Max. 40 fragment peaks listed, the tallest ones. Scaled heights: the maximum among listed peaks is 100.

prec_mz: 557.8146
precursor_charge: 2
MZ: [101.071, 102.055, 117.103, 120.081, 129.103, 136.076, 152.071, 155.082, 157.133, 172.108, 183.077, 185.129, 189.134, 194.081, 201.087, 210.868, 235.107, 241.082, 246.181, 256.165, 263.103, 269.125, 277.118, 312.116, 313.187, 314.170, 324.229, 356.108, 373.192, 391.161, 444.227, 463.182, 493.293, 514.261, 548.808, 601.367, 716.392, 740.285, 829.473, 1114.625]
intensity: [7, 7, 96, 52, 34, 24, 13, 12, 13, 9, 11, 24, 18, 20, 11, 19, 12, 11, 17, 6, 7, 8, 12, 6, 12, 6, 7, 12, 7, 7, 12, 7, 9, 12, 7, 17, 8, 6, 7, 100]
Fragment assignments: 189.13 = y1, 601.37 = y5, 716.39 = y6, 829.47 = y7, 493.29 = y8(2+), 514.26 = b4, 172.11 = y1-NH3, 269.13 = b2-NH3, 102.06 = a1, 548.81 = precursor-H2O(2+), 1114.63 = precursor
Best hit: ERIDAIVER(+14.02) (40%) / none of these (60%)
Neutral mass: 1113.615 Da

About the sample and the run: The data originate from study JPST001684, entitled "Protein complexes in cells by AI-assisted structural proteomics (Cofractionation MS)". Species: Bacillus subtilis subsp. subtilis str. 168. Sample details: strain: 168. Proteolytic enzyme: trypsin. Acquisition instrument: Q Exactive.